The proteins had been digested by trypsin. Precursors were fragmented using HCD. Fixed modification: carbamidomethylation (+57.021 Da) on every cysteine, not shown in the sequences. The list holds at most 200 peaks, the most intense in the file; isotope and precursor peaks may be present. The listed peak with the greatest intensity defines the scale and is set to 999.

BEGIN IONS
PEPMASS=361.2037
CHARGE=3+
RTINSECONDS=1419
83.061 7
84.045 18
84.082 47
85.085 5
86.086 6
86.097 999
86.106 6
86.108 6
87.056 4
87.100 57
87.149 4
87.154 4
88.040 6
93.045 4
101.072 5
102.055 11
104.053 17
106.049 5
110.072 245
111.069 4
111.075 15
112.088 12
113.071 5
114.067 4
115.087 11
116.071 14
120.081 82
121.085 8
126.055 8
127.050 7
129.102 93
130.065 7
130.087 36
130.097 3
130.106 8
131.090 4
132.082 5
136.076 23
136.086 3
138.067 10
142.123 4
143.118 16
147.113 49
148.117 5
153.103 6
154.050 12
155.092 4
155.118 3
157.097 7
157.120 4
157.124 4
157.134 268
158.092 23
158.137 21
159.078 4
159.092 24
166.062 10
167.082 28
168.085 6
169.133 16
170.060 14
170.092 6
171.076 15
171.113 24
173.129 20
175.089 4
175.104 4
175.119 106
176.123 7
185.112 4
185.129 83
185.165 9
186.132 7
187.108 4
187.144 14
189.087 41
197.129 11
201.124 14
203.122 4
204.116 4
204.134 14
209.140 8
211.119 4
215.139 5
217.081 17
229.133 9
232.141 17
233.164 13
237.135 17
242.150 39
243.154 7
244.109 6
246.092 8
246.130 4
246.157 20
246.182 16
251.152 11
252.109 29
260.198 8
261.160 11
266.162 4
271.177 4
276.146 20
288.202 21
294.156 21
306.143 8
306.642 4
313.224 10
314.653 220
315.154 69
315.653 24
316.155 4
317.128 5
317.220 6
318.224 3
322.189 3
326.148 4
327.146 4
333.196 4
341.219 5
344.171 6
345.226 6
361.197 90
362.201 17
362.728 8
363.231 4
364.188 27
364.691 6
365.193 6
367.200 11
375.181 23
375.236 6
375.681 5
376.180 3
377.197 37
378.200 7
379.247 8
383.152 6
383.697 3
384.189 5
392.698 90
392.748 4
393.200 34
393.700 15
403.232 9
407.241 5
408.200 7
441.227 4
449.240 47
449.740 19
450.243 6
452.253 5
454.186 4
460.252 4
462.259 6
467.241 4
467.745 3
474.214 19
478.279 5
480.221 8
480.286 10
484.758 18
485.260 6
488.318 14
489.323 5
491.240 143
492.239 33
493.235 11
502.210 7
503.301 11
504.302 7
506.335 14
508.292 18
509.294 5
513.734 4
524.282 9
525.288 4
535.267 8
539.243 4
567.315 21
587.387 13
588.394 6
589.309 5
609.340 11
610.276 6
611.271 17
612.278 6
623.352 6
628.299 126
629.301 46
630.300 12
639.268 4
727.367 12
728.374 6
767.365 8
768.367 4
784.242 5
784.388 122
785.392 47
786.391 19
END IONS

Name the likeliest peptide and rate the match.
LAIGVHNMAR
Posterior probability: 0.99

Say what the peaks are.
| m/z | ion |
|---|---|
| 86.10 | immonium L/I |
| 87.06 | immonium N |
| 104.05 | immonium M |
| 110.07 | immonium H |
| 111.08 | immonium H M+1 |
| 112.09 | immonium R-NH3 |
| 129.10 | int GV-CO |
| 143.12 | int IG-CO |
| 157.10 | int GV |
| 157.13 | a2 |
| 158.09 | y1-NH3 |
| 158.14 | a2 M+1 |
| 171.11 | int IG |
| 175.12 | y1 |
| 176.12 | y1 M+1 |
| 185.13 | b2 |
| 186.13 | b2 M+1 |
| 209.14 | int VH-CO |
| 229.13 | y2-NH3 |
| 237.14 | int VH |
| 242.15 | int AIG |
| 243.15 | int AIG M+1 |
| 246.09 | int NM |
| 246.16 | y2 |
| 252.11 | int HN |
| 294.16 | int GVH |
| 306.14 | y5-NH3++ |
| 306.64 | y5-NH3++ M+1 |
| 314.65 | y5++ |
| 315.15 | y5++ M+1 |
| 315.65 | y5++ M+2 |
| 316.16 | y5++ M+3 |
| 317.13 | int NMA |
| 341.22 | int AIGV |
| 364.19 | y6++ |
| 364.69 | y6++ M+1 |
| 377.20 | y3 |
| 378.20 | y3 M+1 |
| 383.15 | int HNM |
| 384.19 | y7-NH3++ |
| 392.70 | y7++ |
| 393.20 | y7++ M+1 |
| 393.70 | y7++ M+2 |
| 407.24 | int IGVH |
| 408.20 | int GVHN |
| 449.24 | y8++ |
| 449.74 | y8++ M+1 |
| 450.24 | y8++ M+2 |
| 454.19 | int HNMA |
| 474.21 | y4-NH3 |
| 484.76 | y9++ |
| 485.26 | y9++ M+1 |
| 491.24 | y4 |
| 492.24 | y4 M+1 |
| 611.27 | y5-NH3 |
| 612.28 | y5-NH3 M+1 |
| 628.30 | y5 |
| 629.30 | y5 M+1 |
| 630.30 | y5 M+2 |
| 727.37 | y6 |
| 728.37 | y6 M+1 |
| 767.37 | y7-NH3 |
| 768.37 | y7-NH3 M+1 |
| 784.39 | y7 |
| 785.39 | y7 M+1 |
| 786.39 | y7 M+2 |

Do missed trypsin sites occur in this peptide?
It has none.

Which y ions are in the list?
y1, y2, y3, y4, y5, y6, y7, y8 and y9.